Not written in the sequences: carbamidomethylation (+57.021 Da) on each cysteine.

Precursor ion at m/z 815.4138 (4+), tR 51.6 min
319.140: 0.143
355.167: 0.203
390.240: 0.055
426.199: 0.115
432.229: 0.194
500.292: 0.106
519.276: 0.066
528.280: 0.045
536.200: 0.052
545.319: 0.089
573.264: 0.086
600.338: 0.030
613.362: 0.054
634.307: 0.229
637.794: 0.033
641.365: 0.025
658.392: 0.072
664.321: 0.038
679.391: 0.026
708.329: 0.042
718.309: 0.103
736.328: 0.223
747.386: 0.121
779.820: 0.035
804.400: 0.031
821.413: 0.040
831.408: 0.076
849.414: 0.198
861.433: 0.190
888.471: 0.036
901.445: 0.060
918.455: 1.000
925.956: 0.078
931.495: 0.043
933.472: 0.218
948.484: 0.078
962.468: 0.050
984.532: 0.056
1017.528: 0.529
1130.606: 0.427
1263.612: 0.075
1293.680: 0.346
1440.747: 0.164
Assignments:
390.240 y_4
519.276 y_5
634.307 y_6
747.386 y_7
861.433 y_8
918.455 y_9
1017.528 y_10
1130.606 y_11
1293.680 y_12
1440.747 y_13
933.472 y_17++
319.140 b_3
432.229 b_4
545.319 b_5
658.392 b_6
931.495 b_9
528.280 b_5-NH3
641.365 b_6-NH3
1263.612 b_12-NH3
426.199 int(PEQA)
736.328 int(PEQAFY)
Leading candidate: GFNLILSGEFDSLPEQAFYLVGNIDEATAK
Chance of being right: 0.99
Chemical formula: C149H224N34O48
Monoisotopic mass: 3257.6132 Da
Bond coverage: 16 of 29
Source protein: ATP synthase subunit beta, chloroplastic (atpB, P19366)
Protein positions: 457-486
Neutral mass: 3257.626 Da

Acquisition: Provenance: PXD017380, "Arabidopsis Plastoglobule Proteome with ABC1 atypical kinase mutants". The sample material stems from Arabidopsis thaliana. Sample details: strain: Col-0; time: 2.5 weeks growth; medium: soil, 16 hour photoperiod. Cleaved with trypsin. Instrument: Q Exactive.